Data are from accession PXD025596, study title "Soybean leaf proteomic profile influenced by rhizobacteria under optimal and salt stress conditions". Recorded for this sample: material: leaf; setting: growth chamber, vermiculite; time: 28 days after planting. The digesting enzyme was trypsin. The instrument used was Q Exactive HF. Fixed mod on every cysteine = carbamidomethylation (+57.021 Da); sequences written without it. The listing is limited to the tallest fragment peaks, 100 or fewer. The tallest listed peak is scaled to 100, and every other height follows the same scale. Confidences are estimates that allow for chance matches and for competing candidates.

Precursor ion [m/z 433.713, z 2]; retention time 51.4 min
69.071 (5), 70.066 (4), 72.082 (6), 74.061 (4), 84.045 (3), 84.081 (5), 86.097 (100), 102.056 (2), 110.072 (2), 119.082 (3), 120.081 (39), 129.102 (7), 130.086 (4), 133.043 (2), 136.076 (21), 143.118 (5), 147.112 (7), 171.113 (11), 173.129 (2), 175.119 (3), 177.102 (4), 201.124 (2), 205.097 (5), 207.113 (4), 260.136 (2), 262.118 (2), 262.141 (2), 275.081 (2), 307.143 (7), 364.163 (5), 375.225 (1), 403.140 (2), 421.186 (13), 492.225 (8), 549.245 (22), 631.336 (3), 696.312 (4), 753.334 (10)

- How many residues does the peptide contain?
  Its length is 9 residues.

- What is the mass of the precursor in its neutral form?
  By the relation M = (m/z − 1.00728) × 2, M is 865.411 Da.

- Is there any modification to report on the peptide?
  No, none.

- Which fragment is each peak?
  147.11 (y1 +K), 307.14 (y2 +C), 364.16 (y3 +G), 421.19 (y4 +G), 492.23 (y5 +A), 549.25 (y6 +G), 696.31 (y7 +F), 753.33 (y8 +G), 171.11 (b2 +IG), 129.10 (y1-H2O), 130.09 (y1-NH3), 143.12 (a2), 177.10 (internal GF-CO), 205.10 (internal GF), 262.12 (internal GFG), 275.08 (internal GGC), 84.08 (imm K-NH3), 86.10 (imm L/I), 120.08 (imm F), 133.04 (imm C(cam))

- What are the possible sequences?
  #1 IGFGAGGCK (99%)

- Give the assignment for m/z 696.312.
  Ion y7 is the peak at m/z 696.312: the last 7 residues (FGAGGCK), charge 1+.

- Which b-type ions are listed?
  b2.

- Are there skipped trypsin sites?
  No missed sites.